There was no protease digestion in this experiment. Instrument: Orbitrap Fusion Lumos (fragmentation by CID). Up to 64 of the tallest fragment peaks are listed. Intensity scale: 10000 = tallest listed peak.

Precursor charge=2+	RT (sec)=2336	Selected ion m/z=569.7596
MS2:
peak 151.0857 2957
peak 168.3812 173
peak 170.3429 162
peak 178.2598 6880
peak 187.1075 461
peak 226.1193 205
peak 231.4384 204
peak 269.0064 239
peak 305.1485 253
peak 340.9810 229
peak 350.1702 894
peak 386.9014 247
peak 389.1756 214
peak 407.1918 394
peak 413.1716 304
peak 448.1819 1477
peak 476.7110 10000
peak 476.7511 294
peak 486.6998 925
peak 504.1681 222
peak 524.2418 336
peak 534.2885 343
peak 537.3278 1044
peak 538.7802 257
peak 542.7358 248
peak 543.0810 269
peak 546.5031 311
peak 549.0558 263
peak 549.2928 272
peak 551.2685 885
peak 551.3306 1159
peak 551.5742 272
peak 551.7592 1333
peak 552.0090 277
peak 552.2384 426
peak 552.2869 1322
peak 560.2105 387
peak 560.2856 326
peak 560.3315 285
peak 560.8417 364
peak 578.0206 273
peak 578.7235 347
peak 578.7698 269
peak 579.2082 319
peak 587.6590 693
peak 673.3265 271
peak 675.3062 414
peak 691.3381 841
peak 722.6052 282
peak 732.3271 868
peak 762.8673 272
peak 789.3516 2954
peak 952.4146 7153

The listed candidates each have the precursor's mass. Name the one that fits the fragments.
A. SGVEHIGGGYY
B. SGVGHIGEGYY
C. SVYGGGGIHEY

SVYGGGGIHEY, listed as C. How many b and y ions match? 0 for A, 0 for B and 10 for C.

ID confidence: 0.99
Annotated peaks: 187.1075 [b2], 350.1702 [b3], 407.1918 [b4], 448.1819 [y3], 476.7110 [y9²⁺], 673.3265 [b8-H2O], 675.3062 [y6], 691.3381 [b8], 732.3271 [y7], 789.3516 [y8], 952.4146 [y9]